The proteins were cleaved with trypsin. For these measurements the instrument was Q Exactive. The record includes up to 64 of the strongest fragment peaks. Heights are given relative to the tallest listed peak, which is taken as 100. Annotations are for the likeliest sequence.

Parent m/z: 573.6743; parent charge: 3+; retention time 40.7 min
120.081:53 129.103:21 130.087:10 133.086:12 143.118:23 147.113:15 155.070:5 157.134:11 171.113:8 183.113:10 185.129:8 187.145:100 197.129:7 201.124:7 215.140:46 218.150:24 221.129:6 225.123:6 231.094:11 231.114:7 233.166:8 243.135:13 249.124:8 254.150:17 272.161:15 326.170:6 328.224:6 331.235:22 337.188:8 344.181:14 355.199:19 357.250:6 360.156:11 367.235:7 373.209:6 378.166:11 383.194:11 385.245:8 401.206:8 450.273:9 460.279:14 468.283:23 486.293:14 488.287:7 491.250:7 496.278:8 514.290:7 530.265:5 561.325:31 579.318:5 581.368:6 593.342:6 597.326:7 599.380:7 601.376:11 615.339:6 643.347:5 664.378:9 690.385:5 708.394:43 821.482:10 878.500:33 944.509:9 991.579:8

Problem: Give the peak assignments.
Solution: 120.081 imm(F), 129.103 y1-H2O, 130.087 y1-NH3, 143.118 internal LG-CO, 147.113 y1, 157.134 internal AI-CO, 171.113 internal LG, 185.129 internal AI, 187.145 a2, 197.129 b2-H2O, 201.124 y2-NH3, 215.140 b2, 218.150 y2, 221.129 internal FT-CO, 225.123 internal IE-H2O, 231.114 internal FT-H2O, 243.135 internal IE, 249.124 internal FT, 272.161 y5-H2O(2+), 326.170 internal TEL-H2O, 328.224 b3, 331.235 y3, 344.181 internal TEL, 360.156 internal FTE-H2O, 378.166 internal FTE, 385.245 internal LLSA, 401.206 internal SAIE, 460.279 y4, 468.283 b5-H2O, 486.293 b5, 491.250 internal LFTE, 561.325 y5, 581.368 b6-H2O, 599.380 b6, 690.385 y6-H2O, 708.394 y6, 821.482 y7, 878.500 y8, 991.579 y9

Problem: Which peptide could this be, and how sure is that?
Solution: TLLSAIELGLFTELAK (0.90)

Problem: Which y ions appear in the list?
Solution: y1, y2, y3, y4, y5, y6, y7, y8 and y9.

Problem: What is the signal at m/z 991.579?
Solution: m/z 991.579 is due to y9, that is, the last 9 residues (LGLFTELAK), charge 1+.

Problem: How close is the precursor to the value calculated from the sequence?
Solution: Calculated m/z: 573.6695; error: +8.4 ppm.